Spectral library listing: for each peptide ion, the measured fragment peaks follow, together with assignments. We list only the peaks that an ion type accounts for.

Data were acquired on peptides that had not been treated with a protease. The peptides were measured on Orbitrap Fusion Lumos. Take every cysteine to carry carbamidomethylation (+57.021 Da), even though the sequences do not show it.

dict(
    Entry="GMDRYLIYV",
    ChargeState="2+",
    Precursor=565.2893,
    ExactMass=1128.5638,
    msms=[(118.086, 48, "y1"), (136.075, 427, "Imm-Y"), (249.159, 29, "internal YL-CO"), (277.154, 21, "internal YL"), (281.149, 256, "y2"), (460.196, 30, "b4"), (595.266, 14, "a5"), (623.259, 41, "b5"), (708.348, 211, "a6"), (736.343, 406, "b6"), (821.432, 482, "a7"), (849.426, 999, "b7"), (941.506, 32, "y7"), (984.494, 148, "a8"), (1012.489, 255, "b8")]
)
Probability: 0.99

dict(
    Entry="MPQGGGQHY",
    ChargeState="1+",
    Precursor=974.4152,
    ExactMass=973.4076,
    msms=[(110.071, 359, "Imm-H"), (201.105, 108, "a2"), (226.118, 204, "internal PQ"), (300.129, 114, "internal QGGG"), (301.128, 143, "y2-H2O"), (319.139, 999, "y2"), (357.158, 139, "b3"), (397.181, 105, "internal PQGGG"), (429.186, 128, "y3-H2O"), (504.218, 175, "y4"), (525.240, 381, "internal PQGGGQ"), (528.221, 156, "b6"), (561.241, 223, "y5"), (601.235, 170, "y6-NH3"), (618.261, 786, "y6"), (656.280, 349, "b7"), (729.293, 376, "y7-NH3"), (746.319, 107, "y7"), (765.344, 396, "a8"), (793.338, 414, "b8"), (826.345, 163, "y8-NH3"), (843.371, 867, "y8"), (956.401, 259, "p-H2O"), (957.386, 174, "p-NH3")]
)
Probability: 0.99

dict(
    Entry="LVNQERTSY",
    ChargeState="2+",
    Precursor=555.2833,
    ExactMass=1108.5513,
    msms=[(136.076, 22, "Imm-Y"), (182.081, 36, "y1"), (185.164, 284, "a2"), (213.159, 96, "b2"), (243.108, 19, "internal NQ"), (269.112, 18, "y2"), (327.202, 17, "b3"), (526.261, 48, "y4"), (655.303, 112, "y5"), (740.403, 15, "b6"), (765.356, 14, "y6-H2O"), (766.336, 20, "y6-NH3"), (783.362, 140, "y6"), (841.448, 13, "b7"), (879.393, 15, "y7-H2O"), (880.378, 109, "y7-NH3"), (897.404, 999, "y7"), (928.482, 27, "b8"), (979.446, 29, "y8-NH3"), (996.472, 167, "y8")]
)
Probability: 0.99